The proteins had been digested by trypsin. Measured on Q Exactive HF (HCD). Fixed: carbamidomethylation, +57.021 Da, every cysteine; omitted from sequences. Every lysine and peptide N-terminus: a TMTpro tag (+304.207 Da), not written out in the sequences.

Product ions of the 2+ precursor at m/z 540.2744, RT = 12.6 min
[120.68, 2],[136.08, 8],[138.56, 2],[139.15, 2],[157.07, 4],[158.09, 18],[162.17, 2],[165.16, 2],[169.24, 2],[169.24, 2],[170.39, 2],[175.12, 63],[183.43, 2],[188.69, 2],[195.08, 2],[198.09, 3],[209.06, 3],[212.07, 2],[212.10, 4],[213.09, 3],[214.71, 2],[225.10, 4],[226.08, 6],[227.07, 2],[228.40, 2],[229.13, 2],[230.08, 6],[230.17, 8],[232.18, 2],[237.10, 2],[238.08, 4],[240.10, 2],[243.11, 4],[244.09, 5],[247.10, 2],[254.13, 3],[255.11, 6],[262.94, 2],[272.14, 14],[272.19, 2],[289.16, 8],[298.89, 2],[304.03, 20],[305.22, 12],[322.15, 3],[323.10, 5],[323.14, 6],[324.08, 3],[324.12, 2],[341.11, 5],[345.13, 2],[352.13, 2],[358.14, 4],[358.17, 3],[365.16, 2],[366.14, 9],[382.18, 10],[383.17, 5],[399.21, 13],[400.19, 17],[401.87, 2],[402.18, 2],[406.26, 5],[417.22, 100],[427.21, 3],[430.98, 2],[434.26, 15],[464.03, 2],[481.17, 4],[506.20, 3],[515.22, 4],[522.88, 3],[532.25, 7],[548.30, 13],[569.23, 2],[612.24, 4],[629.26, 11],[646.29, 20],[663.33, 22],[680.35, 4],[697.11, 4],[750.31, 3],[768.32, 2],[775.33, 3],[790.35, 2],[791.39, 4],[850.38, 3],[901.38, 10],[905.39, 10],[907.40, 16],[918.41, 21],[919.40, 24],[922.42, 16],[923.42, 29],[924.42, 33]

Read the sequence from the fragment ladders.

Neutral mass 1078.534 Da (precursor m/z 540.2744, 2+).

We read the y series from the C-terminus, starting from water plus a proton (19.018):
y1 175.12: +156.10 = R
y2 289.16: +114.04 = N
y(n) 417.22: +128.06 = maybe Q, or A + G; order not shown
y(n) 532.25: +115.03 = D
y(n) 646.29: +114.04 = perhaps N, or G + G
MH+ - last y ion: 433.25 = E with the terminal +304.21

The b series is read from the N-terminus and starts from a proton (1.007):
b1 434.26: +433.25 = E with the terminal +304.21
b(n) 548.30: +114.04 = perhaps N, or G + G
b(n) 663.33: +115.03 = D
b(n) 791.39: +128.06 = maybe Q, or A + G; order not shown
Mass difference, last b ion to MH+ minus H2O: 270.14 = maybe N + R; order not shown

So far the sequence reads E<gap 114.04>D<gap 128.06>NR, with masses in place of the unread parts.

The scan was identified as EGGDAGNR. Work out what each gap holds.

GG accounts for the 114.04 gap (calc. 114.043).
AG accounts for the 128.06 gap (calc. 128.059).
Its calculated mass is 1078.533 Da, and the precursor gives 1078.534.

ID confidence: good
Peak assignments: 417.22 y4; 175.12 y1; 663.33 b4; 646.29 y7; 158.09 y1-NH3; 400.19 y4-NH3; 434.26 b1; 272.14 y2-NH3; 548.30 b3; 399.21 y4-H2O; 305.22 cleaved tag; 629.26 y7-NH3; 289.16 y2; 532.25 y5; 230.08 internal-GGD; 406.26 a1; 244.09 internal-GDA; 358.14 internal-DAGN; 791.39 b6; 515.22 y5-NH3; 243.11 internal-AGN